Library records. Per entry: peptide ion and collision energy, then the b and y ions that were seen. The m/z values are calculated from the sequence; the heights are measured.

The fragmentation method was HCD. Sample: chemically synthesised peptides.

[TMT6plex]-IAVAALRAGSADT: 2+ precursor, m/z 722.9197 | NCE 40
  120.066  60 <y1>
  235.092  120 <y2>
  306.130  10 <y3>
  343.254  999 <b1>
  414.291  819 <b2>
  462.813  170 <b7^2+>
  513.360  420 <b3>
  526.843  20 <b9^2+>
  570.359  40 <b10^2+>
  584.397  480 <b4>
  605.877  40 <b11^2+>
  655.434  569 <b5>
  663.391  320 <b12^2+>
  677.321  40 <y7>
  768.518  140 <b6>
  790.405  30 <y8>
  861.442  50 <y9>
  932.480  120 <y10>
  1031.548  80 <y11>
  1102.585  230 <y12>

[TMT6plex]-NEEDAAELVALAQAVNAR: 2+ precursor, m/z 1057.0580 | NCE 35
  175.119  240 <y1>
  246.156  70 <y2>
  344.213  300 <b1>
  360.199  90 <y3>
  459.267  60 <y4>
  473.256  340 <b2>
  530.305  100 <y5>
  602.298  240 <b3>
  658.363  100 <y6>
  717.325  999 <b4>
  729.400  200 <y7>
  788.362  310 <b5>
  842.484  150 <y8>
  859.399  290 <b6>
  913.521  350 <y9>
  988.442  669 <b7>
  1012.590  240 <y10>
  1101.526  430 <b8>
  1125.674  280 <y11>
  1200.595  290 <b9>
  1254.716  200 <y12>
  1271.632  230 <b10>
  1325.754  210 <y13>
  1384.716  90 <b11>
  1396.791  599 <y14>
  1455.753  60 <b12>
  1511.818  180 <y15>
  1583.811  30 <b13>
  1640.860  130 <y16>
  1654.849  20 <b14>
  1753.917  20 <b15>
  1769.903  90 <y17>
  1867.960  30 <b16>
  1938.997  80 <b17>

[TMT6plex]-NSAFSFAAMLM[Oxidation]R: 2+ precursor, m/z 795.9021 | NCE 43
  175.119  999 <y1>
  344.213  709 <b1>
  431.245  619 <b2>
  502.282  729 <b3>
  649.351  509 <b4>
  736.383  669 <b5>
  883.451  400 <b6>
  954.488  529 <b7>
  1025.525  749 <b8>
  1156.566  130 <b9>
  1269.650  20 <b10>

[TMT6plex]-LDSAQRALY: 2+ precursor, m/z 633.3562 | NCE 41
  182.081  100 <y1>
  295.165  60 <y2>
  343.254  160 <b1>
  450.759  390 <b6^2+>
  458.281  569 <b2>
  486.277  80 <b7^2+>
  522.303  100 <y4>
  545.313  490 <b3>
  616.350  769 <b4>
  650.362  60 <y5>
  721.399  90 <y6>
  744.409  380 <b5>
  808.431  999 <y7>
  900.510  40 <b6>
  923.458  280 <y8>